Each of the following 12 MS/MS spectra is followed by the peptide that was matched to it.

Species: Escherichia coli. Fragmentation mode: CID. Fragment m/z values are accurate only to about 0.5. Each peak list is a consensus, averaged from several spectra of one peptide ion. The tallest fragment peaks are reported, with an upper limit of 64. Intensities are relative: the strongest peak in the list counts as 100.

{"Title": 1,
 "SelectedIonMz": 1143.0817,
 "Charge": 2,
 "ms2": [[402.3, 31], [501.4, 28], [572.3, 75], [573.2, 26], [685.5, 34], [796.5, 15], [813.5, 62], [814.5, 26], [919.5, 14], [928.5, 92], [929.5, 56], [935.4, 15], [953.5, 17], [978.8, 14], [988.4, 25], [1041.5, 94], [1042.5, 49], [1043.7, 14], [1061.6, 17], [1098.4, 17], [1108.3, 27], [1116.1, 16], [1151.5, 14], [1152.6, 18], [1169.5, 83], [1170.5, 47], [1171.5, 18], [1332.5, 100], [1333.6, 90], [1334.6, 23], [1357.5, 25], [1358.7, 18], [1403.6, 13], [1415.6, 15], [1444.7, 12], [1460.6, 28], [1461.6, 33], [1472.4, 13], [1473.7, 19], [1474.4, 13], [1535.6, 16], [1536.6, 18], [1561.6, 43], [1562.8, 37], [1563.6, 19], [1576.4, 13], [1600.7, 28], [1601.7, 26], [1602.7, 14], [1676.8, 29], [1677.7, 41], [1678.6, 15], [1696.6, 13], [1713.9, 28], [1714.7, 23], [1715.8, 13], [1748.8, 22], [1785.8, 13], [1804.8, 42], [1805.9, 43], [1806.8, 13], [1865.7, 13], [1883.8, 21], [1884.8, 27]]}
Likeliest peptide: YFGIGADTQYQLDQIAVNLR 99%
Source protein: Curli production assembly/transport component CsgG (csgG, P0AEA2) | Residues: 158-177
Peaks accounted for: 402.3 [y3], 501.4 [y4], 572.3 [y5], 573.2 [y5 13C], 685.5 [y6], 796.5 [y7-17], 813.5 [y7], 814.5 [y7 13C], 928.5 [y8], 929.5 [y8 13C], 935.4 [b9-18], 953.5 [b9], 1041.5 [y9], 1042.5 [y9 13C], 1061.6 [y19(2+)], 1098.4 [b10-18], 1152.6 [y10-17], 1169.5 [y10], 1170.5 [y10 13C], 1332.5 [y11], 1333.6 [y11 13C], 1357.5 [b12], 1358.7 [b12 13C], 1460.6 [y12], 1472.4 [b13], 1561.6 [y13], 1600.7 [b14], 1601.7 [b14 13C], 1676.8 [y14], 1696.6 [b15-17], 1713.9 [b15], 1804.8 [y16], 1805.9 [y16 13C], 1883.8 [b17], 1884.8 [b17 13C]

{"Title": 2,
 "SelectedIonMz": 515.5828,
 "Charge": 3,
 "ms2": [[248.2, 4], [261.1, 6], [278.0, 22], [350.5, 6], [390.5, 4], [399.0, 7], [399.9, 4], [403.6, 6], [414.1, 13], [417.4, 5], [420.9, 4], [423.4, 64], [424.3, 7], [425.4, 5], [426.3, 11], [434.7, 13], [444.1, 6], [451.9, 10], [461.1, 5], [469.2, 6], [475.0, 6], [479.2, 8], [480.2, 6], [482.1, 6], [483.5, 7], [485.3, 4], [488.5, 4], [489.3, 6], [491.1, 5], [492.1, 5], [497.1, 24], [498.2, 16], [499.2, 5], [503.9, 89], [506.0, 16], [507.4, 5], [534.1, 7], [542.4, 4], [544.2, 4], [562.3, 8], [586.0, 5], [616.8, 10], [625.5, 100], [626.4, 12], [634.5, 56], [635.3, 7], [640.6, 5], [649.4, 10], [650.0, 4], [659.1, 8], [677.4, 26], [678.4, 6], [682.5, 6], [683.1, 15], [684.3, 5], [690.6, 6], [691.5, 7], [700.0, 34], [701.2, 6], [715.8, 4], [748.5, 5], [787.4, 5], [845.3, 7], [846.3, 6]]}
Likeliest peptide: YNPPNGGPADTNVTK 99%
Source protein: Phosphoglucomutase (pgm, P36938) | Residues: 157-171
Peaks accounted for: 248.2 [y2], 278.0 [b2], 414.1 [y8-18(2+)], 423.4 [y8(2+)], 434.7 [b9(2+)], 451.9 [y9(2+)], 461.1 [y4], 562.3 [y5], 634.5 [y13(2+)], 649.4 [b13(2+)], 659.1 [y6-18], 677.4 [y6], 678.4 [y6 13C], 700.0 [b14(2+)], 845.3 [y8]

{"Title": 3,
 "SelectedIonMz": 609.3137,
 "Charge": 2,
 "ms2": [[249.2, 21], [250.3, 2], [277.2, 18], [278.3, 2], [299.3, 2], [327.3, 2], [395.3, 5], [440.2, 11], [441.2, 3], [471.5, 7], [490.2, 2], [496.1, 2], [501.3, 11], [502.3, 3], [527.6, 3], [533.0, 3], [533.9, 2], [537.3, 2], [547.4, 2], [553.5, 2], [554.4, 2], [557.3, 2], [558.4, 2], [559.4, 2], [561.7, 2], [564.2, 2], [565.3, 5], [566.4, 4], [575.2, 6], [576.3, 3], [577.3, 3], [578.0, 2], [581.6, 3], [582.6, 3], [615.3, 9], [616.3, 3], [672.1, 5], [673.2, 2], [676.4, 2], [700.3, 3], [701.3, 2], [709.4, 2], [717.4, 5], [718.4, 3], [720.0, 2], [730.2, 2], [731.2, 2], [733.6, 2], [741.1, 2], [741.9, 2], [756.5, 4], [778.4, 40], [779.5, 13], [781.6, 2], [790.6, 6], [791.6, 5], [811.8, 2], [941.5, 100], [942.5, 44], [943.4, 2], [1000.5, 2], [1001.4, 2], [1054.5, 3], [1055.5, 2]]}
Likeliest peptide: YLYYNPSVAK 99%
Source protein: Intermembrane phospholipid transporter YhdP (yhdP, P46474) | Residues: 961-970
Peaks accounted for: 249.2 [a2], 277.2 [b2], 440.2 [b3], 441.2 [b3 13C], 501.3 [y5], 502.3 [y5 13C], 575.2 [a4], 615.3 [y6], 616.3 [y6 13C], 700.3 [b5-17], 717.4 [b5], 718.4 [b5 13C], 778.4 [y7], 779.5 [y7 13C], 941.5 [y8], 942.5 [y8 13C], 1000.5 [b8]

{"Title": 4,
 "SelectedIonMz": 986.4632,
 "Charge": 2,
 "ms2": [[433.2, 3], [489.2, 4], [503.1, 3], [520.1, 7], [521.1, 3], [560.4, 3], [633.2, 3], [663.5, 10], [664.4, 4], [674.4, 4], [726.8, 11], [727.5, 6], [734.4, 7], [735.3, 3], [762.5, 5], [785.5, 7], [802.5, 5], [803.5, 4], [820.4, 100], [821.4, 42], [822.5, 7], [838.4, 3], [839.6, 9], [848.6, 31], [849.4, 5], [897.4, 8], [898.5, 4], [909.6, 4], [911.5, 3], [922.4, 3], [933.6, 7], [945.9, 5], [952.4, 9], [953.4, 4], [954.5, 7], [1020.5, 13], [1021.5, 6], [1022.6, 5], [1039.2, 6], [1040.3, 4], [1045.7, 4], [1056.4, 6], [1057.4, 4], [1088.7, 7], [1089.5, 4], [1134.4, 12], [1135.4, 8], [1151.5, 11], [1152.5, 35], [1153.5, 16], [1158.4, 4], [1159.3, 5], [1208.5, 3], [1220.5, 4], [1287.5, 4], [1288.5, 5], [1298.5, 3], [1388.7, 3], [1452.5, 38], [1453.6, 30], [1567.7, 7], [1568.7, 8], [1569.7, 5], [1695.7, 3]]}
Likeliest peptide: YLQDPGM[Oxidation]MSIPYADNLK 98%
Source protein: Alpha-2-macroglobulin (yfhM, P76578) | Residues: 1286-1302
Peaks accounted for: 489.2 [y4], 503.1 [b4-17], 560.4 [y5], 674.4 [b6], 726.8 [y13(2+)], 820.4 [y7], 839.6 [y15-18(2+)], 848.6 [y15(2+)], 933.6 [y8], 952.4 [b8], 953.4 [b8 13C], 1020.5 [y9], 1134.4 [b10-18], 1135.4 [b10-18 13C], 1151.5 [y10], 1152.5 [b10], 1153.5 [b10 13C], 1298.5 [y11], 1452.5 [y13], 1453.6 [y13 13C], 1567.7 [y14], 1568.7 [y14 13C]

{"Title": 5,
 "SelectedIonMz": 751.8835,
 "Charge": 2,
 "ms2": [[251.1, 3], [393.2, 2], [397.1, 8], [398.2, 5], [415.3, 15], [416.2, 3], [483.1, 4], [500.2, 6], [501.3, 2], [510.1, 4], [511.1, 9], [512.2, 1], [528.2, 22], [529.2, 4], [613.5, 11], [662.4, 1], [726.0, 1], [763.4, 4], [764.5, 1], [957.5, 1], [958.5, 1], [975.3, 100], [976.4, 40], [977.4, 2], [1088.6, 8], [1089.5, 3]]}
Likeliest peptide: YNHIPDTSSLSIR 90%
Source protein: Intermembrane phospholipid transport system binding protein MlaD (mlaD, P64604) | Residues: 90-102
Peaks accounted for: 397.1 [b3-18], 415.3 [b3], 416.2 [b3 13C], 500.2 [a4], 510.1 [b4-18], 511.1 [b4-17], 512.2 [b4-17 13C], 528.2 [b4], 529.2 [b4 13C], 613.5 [y11(2+)], 662.4 [y6], 763.4 [y7], 764.5 [y7 13C], 957.5 [y9-18], 975.3 [y9], 976.4 [y9 13C], 1088.6 [y10], 1089.5 [y10 13C]

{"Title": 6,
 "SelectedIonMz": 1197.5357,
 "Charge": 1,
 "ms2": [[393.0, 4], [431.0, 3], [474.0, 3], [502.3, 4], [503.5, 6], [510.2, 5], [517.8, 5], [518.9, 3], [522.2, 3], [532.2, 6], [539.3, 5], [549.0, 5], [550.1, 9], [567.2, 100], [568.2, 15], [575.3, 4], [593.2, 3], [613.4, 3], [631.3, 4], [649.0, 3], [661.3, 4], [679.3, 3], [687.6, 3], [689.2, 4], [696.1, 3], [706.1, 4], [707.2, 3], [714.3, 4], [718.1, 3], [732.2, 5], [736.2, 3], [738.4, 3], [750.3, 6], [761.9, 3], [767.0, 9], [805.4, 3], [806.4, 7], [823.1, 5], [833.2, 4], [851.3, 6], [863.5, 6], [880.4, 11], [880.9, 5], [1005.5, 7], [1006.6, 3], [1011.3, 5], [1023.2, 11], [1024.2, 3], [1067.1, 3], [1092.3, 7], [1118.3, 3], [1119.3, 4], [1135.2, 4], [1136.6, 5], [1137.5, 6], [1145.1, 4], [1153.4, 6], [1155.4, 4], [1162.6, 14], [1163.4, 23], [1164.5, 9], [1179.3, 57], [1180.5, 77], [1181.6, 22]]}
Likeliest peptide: WMIAEGYGDR 99%
Source protein: Aconitate hydratase B (acnB, P36683) | Residues: 629-638
Peaks accounted for: 550.1 [y5-17], 567.2 [y5], 568.2 [y5 13C], 880.4 [y8], 1179.3 [precursor-18], 1180.5 [precursor-17]

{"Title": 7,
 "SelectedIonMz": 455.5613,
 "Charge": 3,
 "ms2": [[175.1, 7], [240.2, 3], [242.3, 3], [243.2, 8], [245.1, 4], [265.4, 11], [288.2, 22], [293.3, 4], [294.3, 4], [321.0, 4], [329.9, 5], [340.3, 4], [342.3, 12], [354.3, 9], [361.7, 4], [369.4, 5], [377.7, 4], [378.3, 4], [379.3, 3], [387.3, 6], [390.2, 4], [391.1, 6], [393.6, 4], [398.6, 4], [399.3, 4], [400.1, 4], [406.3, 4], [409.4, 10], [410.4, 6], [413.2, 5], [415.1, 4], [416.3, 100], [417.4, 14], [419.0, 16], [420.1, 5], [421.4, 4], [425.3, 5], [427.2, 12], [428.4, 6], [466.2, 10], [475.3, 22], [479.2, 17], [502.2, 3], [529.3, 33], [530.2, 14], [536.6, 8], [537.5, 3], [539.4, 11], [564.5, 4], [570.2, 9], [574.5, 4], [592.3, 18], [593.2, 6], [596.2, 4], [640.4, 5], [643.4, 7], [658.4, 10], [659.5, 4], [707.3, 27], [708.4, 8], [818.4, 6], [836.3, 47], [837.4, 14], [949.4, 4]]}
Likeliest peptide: YEADLDELQIR 99%
Source protein: Chromosome partition protein MukB (mukB, P22523) | Residues: 353-363
Peaks accounted for: 175.1 [y1], 265.4 [y4(2+)], 288.2 [y2], 329.9 [y5(2+)], 354.3 [b6(2+)], 387.3 [y6(2+)], 416.3 [y3], 417.4 [y3 13C], 419.0 [b7(2+)], 466.2 [b8-18(2+)], 475.3 [b8(2+)], 479.2 [b4], 529.3 [y4], 530.2 [y4 13C], 536.6 [y9(2+)], 539.4 [b9(2+)], 592.3 [b5], 593.2 [b5 13C], 640.4 [y5-18], 658.4 [y5], 659.5 [y5 13C], 707.3 [b6], 708.4 [b6 13C], 836.3 [b7], 837.4 [b7 13C], 949.4 [b8]

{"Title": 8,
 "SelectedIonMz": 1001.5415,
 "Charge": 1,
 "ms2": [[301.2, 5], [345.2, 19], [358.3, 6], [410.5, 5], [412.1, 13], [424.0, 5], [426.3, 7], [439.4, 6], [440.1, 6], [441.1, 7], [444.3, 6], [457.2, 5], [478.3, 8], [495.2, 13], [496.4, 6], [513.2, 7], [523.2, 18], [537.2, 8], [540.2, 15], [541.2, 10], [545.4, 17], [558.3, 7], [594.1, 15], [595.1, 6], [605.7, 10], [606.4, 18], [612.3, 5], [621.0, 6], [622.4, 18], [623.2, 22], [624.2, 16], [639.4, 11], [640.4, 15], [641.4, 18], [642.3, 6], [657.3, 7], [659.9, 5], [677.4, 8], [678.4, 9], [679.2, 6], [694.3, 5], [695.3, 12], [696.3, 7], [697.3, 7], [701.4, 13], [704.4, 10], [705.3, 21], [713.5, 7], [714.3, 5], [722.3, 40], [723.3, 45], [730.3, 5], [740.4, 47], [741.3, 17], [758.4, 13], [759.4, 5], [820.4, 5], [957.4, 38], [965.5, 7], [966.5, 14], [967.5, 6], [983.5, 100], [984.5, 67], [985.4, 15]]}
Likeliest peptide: WNGVTVTPK 99%
Source protein: Protein YgiW (ygiW, P0ADU5) | Residues: 94-102
Peaks accounted for: 345.2 [y3], 540.2 [b5-18], 545.4 [y5], 639.4 [b6-18], 701.4 [y7], 740.4 [b7-18], 741.3 [b7-18 13C], 758.4 [b7], 759.4 [b7 13C], 983.5 [precursor-18]

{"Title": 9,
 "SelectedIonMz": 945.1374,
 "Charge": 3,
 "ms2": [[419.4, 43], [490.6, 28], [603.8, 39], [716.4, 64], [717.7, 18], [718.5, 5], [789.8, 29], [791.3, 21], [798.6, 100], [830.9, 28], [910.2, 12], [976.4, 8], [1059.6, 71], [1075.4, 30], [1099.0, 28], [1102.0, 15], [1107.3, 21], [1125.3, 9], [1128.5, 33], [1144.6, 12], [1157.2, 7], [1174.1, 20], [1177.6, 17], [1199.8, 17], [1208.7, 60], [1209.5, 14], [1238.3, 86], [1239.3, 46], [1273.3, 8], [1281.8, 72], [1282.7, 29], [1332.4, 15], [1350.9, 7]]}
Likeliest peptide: YHQM[Oxidation]LEEQYPLQENGQILLAFPR 90%
Source protein: Trans-aconitate 2-methyltransferase (tam, P76145) | Residues: 221-243
Peaks accounted for: 419.4 [y3], 716.4 [y6], 789.8 [y14-18(2+) or y14-17(2+)], 798.6 [y14(2+)], 910.2 [b14(2+)], 1059.6 [b17(2+)], 1075.4 [b8], 1128.5 [y10], 1238.3 [b9], 1239.3 [b9 13C], 1281.8 [b21(2+)]

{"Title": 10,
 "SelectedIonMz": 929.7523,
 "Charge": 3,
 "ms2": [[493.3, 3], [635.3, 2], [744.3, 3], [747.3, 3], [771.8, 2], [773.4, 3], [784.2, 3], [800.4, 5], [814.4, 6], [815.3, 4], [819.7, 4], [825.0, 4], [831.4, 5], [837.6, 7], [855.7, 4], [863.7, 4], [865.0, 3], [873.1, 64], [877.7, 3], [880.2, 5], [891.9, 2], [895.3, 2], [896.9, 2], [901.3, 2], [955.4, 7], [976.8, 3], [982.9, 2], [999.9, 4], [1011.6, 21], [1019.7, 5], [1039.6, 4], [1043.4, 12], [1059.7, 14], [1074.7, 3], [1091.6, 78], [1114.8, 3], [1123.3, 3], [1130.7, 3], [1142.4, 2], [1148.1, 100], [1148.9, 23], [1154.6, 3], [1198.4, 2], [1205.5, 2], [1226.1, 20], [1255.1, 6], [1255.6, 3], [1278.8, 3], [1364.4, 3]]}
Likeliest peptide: YDTIIC[Carbamidomethyl]NYPNGDM[Oxidation]VGHTGVM[Oxidation]EAAVK 85%
Source protein: 2,3-bisphosphoglycerate-independent phosphoglycerate mutase (gpmI, P37689) | Residues: 392-416
Peaks accounted for: 493.3 [b4], 873.1 [y17(2+)], 1011.6 [y19(2+)], 1043.4 [b8], 1091.6 [y20(2+)], 1148.1 [y21(2+)], 1255.1 [y23(2+)]

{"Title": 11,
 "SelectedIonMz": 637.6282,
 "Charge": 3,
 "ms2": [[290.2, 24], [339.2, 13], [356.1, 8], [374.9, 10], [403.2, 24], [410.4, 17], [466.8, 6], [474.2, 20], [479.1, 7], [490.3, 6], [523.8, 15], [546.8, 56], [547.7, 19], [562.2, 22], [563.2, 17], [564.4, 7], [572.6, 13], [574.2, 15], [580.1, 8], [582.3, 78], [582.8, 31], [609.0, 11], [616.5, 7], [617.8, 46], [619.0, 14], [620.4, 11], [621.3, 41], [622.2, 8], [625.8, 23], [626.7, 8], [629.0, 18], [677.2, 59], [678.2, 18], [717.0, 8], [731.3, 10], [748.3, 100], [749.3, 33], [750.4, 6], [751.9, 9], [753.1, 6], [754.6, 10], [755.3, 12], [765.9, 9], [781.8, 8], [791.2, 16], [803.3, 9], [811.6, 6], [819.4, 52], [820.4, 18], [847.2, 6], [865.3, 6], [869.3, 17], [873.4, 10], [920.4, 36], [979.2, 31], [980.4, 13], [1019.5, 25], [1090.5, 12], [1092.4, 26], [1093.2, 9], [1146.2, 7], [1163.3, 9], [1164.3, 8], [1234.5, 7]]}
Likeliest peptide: WYEDGTLNLAANC[Carbamidomethyl]LDR 99%
Source protein: Acetyl-coenzyme A synthetase (acs, P27550) | Residues: 69-84
Peaks accounted for: 290.2 [y2], 339.2 [y5(2+)], 374.9 [y6(2+)], 403.2 [y3], 410.4 [y7(2+)], 466.8 [y8(2+)], 479.1 [b3], 490.3 [b8(2+)], 523.8 [y9(2+)], 546.8 [b9(2+)], 580.1 [y10(2+)], 582.3 [b10(2+)], 609.0 [b11-18(2+)], 617.8 [b11(2+)], 677.2 [y5], 678.2 [y5 13C], 717.0 [y13(2+)], 731.3 [y6-17], 748.3 [y6], 749.3 [y6 13C], 755.3 [b13(2+)], 781.8 [y14(2+)], 811.6 [b14(2+)], 819.4 [y7], 820.4 [y7 13C], 847.2 [b7-18], 865.3 [b7], 869.3 [b15(2+)], 979.2 [b8], 1092.4 [b9], 1163.3 [b10], 1164.3 [b10 13C], 1234.5 [b11]

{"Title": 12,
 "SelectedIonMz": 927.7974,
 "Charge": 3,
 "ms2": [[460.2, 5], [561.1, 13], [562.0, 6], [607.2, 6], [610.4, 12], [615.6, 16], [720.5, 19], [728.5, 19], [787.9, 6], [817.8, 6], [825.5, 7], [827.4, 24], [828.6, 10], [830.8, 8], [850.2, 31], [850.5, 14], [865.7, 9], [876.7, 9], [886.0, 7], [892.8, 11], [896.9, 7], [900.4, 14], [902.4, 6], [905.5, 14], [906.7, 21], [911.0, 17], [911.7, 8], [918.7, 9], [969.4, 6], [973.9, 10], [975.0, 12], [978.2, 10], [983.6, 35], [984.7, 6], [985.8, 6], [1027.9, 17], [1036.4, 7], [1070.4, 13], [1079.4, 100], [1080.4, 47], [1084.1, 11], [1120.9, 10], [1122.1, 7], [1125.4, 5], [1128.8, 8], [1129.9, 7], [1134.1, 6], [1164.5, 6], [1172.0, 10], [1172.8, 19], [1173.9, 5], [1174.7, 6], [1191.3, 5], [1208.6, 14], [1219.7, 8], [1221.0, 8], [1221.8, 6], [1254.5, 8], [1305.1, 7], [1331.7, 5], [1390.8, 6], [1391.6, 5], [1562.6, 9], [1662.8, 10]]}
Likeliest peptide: YAGFSVPLHC[Carbamidomethyl]EEGDVHGVVLVNQVR 99%
Source protein: Endoribonuclease toxin ChpB (chpB, P33647) | Residues: 60-84
Peaks accounted for: 561.1 [y10(2+)], 607.2 [b6-18], 610.4 [y11(2+)], 615.6 [y5], 728.5 [y6], 825.5 [y15(2+)], 827.4 [y7], 828.6 [y7 13C], 850.2 [y23(3+)], 905.5 [y16(2+)], 973.9 [y17(2+)], 978.2 [b18(2+)], 983.6 [y9], 984.7 [y9 13C], 1027.9 [b19(2+)], 1079.4 [y19(2+)], 1084.1 [b20(2+)], 1120.9 [y10], 1122.1 [y10 13C], 1128.8 [y20(2+)], 1172.0 [y21(2+)], 1219.7 [y11], 1254.5 [b23(2+)], 1390.8 [b12], 1562.6 [b14]